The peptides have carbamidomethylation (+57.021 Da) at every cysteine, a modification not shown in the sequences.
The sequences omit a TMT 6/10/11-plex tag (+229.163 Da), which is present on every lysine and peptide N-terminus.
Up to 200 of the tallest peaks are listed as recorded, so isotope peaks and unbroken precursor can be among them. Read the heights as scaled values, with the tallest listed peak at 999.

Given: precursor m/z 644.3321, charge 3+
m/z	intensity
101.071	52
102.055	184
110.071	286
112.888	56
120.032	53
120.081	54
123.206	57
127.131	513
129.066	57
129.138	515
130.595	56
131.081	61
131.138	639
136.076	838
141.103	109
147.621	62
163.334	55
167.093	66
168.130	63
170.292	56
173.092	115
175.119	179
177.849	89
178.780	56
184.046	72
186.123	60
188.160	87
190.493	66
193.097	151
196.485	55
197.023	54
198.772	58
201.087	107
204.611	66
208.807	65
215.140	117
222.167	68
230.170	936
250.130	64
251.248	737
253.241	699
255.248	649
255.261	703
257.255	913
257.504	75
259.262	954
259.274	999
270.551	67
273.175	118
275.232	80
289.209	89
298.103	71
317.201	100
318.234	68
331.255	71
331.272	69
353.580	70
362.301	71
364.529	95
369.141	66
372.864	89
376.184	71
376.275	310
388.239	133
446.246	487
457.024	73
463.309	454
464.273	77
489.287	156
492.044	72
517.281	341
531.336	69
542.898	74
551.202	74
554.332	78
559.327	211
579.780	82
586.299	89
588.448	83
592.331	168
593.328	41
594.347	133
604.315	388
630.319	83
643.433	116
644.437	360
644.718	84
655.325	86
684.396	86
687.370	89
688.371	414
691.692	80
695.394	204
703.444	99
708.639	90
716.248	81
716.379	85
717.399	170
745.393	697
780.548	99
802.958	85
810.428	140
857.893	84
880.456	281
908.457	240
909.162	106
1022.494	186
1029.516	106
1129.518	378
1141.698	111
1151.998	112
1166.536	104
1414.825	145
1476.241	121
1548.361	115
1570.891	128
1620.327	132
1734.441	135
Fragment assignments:
| m/z | ion |
|---|---|
| 102.055 | imm(E) |
| 127.131 | tag reporter |
| 129.138 | tag reporter |
| 131.138 | tag reporter |
| 136.076 | imm(Y) |
| 230.170 | tag ion |
| 289.209 | a(1)+ |
| 317.201 | b(1)+ |
| 376.275 | y(1)+ |
| 446.246 | b(2)+ |
| 463.309 | y(2)+ |
| 531.336 | a(3)+ |
| 559.327 | b(3)+ |
| 594.347 | y(3)+ |
| 688.371 | b(4)+ |
| 695.394 | y(4)+ |
| 717.399 | a(5)+ |
| 745.393 | b(5)+ |
| 810.428 | y(5)+ |
| 880.456 | a(6)+ |
| 908.457 | b(6)+ |
| 1022.494 | b(7)+ |
Putative IDs:
1. SELEGYNVDTMSK - firm
Monoisotopic mass: 1929.9759 Da
Precursor mass error: -0.8 ppm
Share of listed intensity explained: 35%
Backbone bonds with an ion: 12 of 12
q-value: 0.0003
Measured neutral mass: 1929.974 Da
Order not fixed by the main ion series: none

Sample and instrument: organism=Mytilus galloprovincialis. Sample conditions: material: oocytes; multiplexed conditions: seawater control, DMSO 1.5 M, ethylene glycol 1.5 M, each cryoprotectant with flash freezing or monitored slow freezing; fraction: 3. Enzyme used for proteolysis: trypsin. MS/MS acquired on LTQ Orbitrap Elite.